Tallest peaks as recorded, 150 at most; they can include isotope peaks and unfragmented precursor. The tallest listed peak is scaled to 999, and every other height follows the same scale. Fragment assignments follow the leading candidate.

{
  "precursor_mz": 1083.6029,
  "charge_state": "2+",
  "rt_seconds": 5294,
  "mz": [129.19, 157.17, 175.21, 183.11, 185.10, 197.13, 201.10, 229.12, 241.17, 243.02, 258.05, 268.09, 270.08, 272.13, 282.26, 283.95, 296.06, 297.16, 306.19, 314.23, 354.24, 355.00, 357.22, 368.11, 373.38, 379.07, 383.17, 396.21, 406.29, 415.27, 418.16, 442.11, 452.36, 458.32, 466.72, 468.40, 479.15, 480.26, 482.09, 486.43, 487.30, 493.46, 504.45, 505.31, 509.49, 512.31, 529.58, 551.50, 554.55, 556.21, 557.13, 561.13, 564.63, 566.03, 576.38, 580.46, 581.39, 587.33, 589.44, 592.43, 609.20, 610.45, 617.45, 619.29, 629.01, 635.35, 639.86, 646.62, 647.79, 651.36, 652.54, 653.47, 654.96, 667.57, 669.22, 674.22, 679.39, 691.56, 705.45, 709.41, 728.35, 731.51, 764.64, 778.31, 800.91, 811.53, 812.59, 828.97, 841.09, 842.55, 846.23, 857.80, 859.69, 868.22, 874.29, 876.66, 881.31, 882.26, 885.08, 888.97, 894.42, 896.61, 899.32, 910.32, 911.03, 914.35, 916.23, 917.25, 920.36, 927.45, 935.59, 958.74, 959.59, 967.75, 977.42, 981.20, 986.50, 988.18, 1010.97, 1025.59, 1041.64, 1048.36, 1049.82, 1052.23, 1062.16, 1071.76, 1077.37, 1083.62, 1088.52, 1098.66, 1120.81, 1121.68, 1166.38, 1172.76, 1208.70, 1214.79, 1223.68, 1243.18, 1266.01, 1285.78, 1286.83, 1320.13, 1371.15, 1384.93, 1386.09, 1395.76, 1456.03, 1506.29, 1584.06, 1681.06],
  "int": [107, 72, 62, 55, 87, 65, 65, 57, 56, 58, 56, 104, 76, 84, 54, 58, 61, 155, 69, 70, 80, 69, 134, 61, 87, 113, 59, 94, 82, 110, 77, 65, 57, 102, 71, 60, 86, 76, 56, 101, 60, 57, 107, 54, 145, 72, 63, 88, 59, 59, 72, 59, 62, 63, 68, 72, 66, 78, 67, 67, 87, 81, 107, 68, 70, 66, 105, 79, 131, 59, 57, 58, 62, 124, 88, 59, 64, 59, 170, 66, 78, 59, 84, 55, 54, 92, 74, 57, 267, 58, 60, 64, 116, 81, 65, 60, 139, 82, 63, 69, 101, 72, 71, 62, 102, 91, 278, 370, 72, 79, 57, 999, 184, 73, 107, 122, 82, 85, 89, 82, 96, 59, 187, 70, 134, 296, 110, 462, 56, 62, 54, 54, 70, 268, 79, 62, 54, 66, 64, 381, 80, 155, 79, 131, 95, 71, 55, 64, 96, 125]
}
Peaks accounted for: 175.21 [y1 +R]; 306.19 [y2 +M]; 589.44 [y5 +LAV]; 646.62 [y6 +G]; 958.74 [y9 +PSQ]; 1071.76 [y10 +L]; 1172.76 [y11 +T]; 1285.78 [y12 +L]; 1384.93 [y13 +V]; 1456.03 [y14 +A]; 1584.06 [y16 +AG]; 1681.06 [y17 +P]; 841.09 [y17^2]; 415.27 [b4]; 486.43 [b5 +A]; 1208.70 [b13]; 157.17 [y1-18]; 197.13 [b2-18]; 268.09 [b3-18]; 468.40 [b5-18]; 764.64 [b9-18]; 458.32 [a5 or y4-18]; 959.59 [y9 iso1]; 1286.83 [y12 iso1]; 1386.09 [y13 iso1]
Best hit: LTAEAPAGAVLTLPSQGLAVMR, probability 99%
Modified residues: none | Calculated monoisotopic mass: 2165.1878 Da | Precursor error: +1.6 ppm | Bonds covered: 13 of 21 | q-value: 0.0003 | Taxon: Methylorubrum extorquens | Measured neutral mass: 2165.191 Da | Stretches of unproven order: L1-E4, A7-G8, P14-Q16, L18-V20

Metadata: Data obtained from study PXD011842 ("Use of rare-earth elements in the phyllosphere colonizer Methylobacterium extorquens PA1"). Organism: Methylorubrum extorquens PA1. Sample conditions: strain: PA1; material: bacterial cells. Enzyme used for proteolysis: trypsin. The measurements used Orbitrap Fusion as the mass spectrometer and HCD for fragmentation. The fragment scans are low resolution (about ±0.5 m/z).